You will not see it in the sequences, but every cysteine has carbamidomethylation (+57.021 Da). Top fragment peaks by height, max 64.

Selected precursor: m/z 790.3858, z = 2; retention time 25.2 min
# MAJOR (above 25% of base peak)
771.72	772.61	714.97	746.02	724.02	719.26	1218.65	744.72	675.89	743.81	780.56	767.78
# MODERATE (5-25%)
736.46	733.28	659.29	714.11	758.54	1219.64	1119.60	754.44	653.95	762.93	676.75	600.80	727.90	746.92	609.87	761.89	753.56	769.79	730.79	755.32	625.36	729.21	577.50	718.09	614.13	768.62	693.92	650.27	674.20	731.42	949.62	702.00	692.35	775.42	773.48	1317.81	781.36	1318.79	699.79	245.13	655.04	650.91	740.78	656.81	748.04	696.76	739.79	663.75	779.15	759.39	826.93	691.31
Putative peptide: SIEGTARSM[Oxidation]GLVVED - almost certain
Elemental formula: C64H110N18O26S
Theoretical neutral mass: 1578.7559 Da
Error: +0.7 ppm
Share of listed intensity explained: 12%
Stretches of unproven order: S1-M9, G10-L11
Fragment assignments: b9 949.62; b11 1119.60; b12 1218.65; b13 1317.81; b14++ 724.02; y2-H2O 245.13; b12 13C 1219.64; b13 13C 1318.79

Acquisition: The peptides result from digestion with trypsin. The measurements used LTQ Orbitrap Elite as the mass spectrometer and CID for fragmentation. Fragment masses are of low resolution, good to about 0.5 m/z.